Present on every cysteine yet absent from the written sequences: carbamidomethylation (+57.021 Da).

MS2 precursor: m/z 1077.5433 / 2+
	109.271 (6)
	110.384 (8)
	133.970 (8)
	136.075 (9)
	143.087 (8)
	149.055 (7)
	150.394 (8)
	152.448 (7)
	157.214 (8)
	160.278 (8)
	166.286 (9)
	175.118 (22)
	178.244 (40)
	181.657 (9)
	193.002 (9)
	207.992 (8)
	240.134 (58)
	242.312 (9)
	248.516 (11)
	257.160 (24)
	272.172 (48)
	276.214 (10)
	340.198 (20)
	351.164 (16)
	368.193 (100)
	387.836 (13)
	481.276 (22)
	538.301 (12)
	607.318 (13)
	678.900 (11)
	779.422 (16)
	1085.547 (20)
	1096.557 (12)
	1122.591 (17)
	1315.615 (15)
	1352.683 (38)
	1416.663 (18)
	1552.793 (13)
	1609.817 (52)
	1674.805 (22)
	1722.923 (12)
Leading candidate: [Delta:H(2)C(2)]-VNQIGSLTETLEAIEM[Oxidation]AHR, probability 0.35
Peaks accounted for:
	109.271 (6) "unassigned"
	110.384 (8) "unassigned"
	133.970 (8) "unassigned"
	136.075 (9) "unassigned"
	143.087 (8) "unassigned"
	149.055 (7) "unassigned"
	150.394 (8) "unassigned"
	152.448 (7) "unassigned"
	157.214 (8) "unassigned"
	160.278 (8) "unassigned"
	166.286 (9) "unassigned"
	175.118 (22) "y1"
	178.244 (40) "unassigned"
	181.657 (9) "unassigned"
	193.002 (9) "unassigned"
	207.992 (8) "unassigned"
	240.134 (58) "b2"
	242.312 (9) "unassigned"
	248.516 (11) "unassigned"
	257.160 (24) "unassigned"
	272.172 (48) "unassigned"
	276.214 (10) "unassigned"
	340.198 (20) "a3"
	351.164 (16) "b3-NH3"
	368.193 (100) "b3"
	387.836 (13) "unassigned"
	481.276 (22) "b4"
	538.301 (12) "b5"
	607.318 (13) "b6-H2O"
	678.900 (11) "unassigned"
	779.422 (16) "unassigned"
	1085.547 (20) "y9"
	1096.557 (12) "unassigned"
	1122.591 (17) "y10-CH4SO"
	1315.615 (15) "y11"
	1352.683 (38) "y12-CH4SO"
	1416.663 (18) "y12"
	1552.793 (13) "y14-CH4SO"
	1609.817 (52) "y15-CH4SO"
	1674.805 (22) "unassigned"
	1722.923 (12) "unassigned"

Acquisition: The sample is from Prevotella intermedia ATCC 25611 = DSM 20706. Experimental condition: strain: ATCC 25611; medium: brain-heart infusion and tryptic soy broth with hemin, vitamin K and cysteine; time: 24 h growth. The proteins were cleaved with trypsin. Spectra were acquired on Orbitrap Fusion Lumos.